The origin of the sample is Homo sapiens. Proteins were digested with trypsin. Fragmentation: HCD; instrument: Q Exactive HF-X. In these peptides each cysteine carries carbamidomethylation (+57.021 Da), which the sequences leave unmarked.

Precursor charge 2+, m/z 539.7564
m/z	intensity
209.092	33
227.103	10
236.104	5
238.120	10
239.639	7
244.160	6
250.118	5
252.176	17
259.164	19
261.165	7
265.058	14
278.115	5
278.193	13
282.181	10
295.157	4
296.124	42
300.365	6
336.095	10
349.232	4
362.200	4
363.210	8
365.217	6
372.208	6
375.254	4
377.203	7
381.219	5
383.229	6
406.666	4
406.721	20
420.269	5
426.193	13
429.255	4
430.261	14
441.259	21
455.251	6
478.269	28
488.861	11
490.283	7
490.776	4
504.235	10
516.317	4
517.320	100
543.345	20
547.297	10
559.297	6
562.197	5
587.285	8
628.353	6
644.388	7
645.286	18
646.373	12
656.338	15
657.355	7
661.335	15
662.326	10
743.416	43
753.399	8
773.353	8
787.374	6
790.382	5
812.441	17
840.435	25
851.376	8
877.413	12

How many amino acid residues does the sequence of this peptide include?
It contains 10 residues.

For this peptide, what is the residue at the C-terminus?
R, that is, arginine.

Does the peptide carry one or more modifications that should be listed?
Yes, the peptide has phosphorylation on S3 and a heavy SILAC label on R10.

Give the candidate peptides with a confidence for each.
APS(+79.97)PEPAAPR(+6.02) (99%)

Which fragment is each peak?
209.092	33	unknown
227.103	10	unknown
236.104	5	unknown
238.120	10	b3-H3PO4
239.639	7	unknown
244.160	6	unknown
250.118	5	unknown
252.176	17	unknown
259.164	19	y5²⁺
261.165	7	y2-NH3
265.058	14	unknown
278.115	5	unknown
278.193	13	y2
282.181	10	unknown
295.157	4	unknown
296.124	42	unknown
300.365	6	unknown
336.095	10	b3
349.232	4	y3
362.200	4	unknown
363.210	8	y7-H2O²⁺
365.217	6	unknown
372.208	6	y7²⁺
375.254	4	unknown
377.203	7	unknown
381.219	5	unknown
383.229	6	unknown
406.666	4	unknown
406.721	20	y8-H3PO4²⁺
420.269	5	y4
426.193	13	unknown
429.255	4	unknown
430.261	14	unknown
441.259	21	unknown
455.251	6	y9-H3PO4²⁺
478.269	28	unknown
488.861	11	unknown
490.283	7	unknown
490.776	4	precursor-H3PO4²⁺
504.235	10	y9²⁺
516.317	4	unknown
517.320	100	y5
543.345	20	unknown
547.297	10	unknown
559.297	6	unknown
562.197	5	b5
587.285	8	unknown
628.353	6	y6-H2O
644.388	7	unknown
645.286	18	unknown
646.373	12	y6
656.338	15	unknown
657.355	7	unknown
661.335	15	unknown
662.326	10	unknown
743.416	43	y7
753.399	8	unknown
773.353	8	unknown
787.374	6	unknown
790.382	5	unknown
812.441	17	y8-H3PO4
840.435	25	unknown
851.376	8	unknown
877.413	12	unknown